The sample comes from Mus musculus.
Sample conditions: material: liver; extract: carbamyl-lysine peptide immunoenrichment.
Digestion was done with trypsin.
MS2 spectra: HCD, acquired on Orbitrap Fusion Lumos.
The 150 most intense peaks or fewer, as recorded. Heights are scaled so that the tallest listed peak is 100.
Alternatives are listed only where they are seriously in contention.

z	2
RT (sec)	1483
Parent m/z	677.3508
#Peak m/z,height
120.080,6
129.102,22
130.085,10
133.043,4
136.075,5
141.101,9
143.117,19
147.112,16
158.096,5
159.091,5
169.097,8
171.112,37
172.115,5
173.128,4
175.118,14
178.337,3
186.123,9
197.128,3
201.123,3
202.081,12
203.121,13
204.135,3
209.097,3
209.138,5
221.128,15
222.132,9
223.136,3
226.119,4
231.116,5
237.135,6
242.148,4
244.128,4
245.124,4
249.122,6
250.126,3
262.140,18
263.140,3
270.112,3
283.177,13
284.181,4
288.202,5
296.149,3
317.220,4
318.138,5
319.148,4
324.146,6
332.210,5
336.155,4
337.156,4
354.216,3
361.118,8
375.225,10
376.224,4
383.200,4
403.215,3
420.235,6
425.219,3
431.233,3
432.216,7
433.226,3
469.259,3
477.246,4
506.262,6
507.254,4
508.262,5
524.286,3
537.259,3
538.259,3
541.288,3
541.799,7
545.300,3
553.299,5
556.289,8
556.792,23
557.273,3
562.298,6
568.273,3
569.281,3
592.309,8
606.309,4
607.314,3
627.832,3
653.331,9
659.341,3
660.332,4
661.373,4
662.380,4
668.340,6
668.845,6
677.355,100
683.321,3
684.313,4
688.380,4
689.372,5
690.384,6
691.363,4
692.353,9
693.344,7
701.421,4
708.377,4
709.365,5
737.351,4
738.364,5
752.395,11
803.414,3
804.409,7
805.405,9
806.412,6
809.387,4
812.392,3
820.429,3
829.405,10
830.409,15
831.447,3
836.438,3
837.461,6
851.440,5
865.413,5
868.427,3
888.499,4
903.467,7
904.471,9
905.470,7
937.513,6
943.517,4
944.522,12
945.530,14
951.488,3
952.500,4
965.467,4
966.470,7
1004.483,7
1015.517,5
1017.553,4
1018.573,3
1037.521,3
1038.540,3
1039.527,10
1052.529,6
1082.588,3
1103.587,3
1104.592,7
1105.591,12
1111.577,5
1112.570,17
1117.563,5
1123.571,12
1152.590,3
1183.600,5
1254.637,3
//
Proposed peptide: VAAPK(cm)HWMLDK
Posterior probability: 75%
Other possibilities: anything else, probability 25%
Fragment annotation: 147.112 y1, 262.140 y2, 375.225 y3, 506.262 y4, 692.353 y5, 829.405 y6, 1015.517 y7, 508.262 y7^2, 1112.570 y8, 556.792 y8^2, 1183.600 y9, 592.309 y9^2, 1254.637 y10, 627.832 y10^2, 171.112 b2, 242.148 b3, 129.102 y1-H2O, 130.085 y1-NH3, 244.128 y2-H2O, 812.392 y6-NH3, 143.117 a2, 668.340 p-H2O^2, 677.355 p^2, 568.273 internal HWML, 159.091 imm. W, 172.115 b2 M+1, 263.140 y2 M+1, 668.845 p-H2O^2 M+1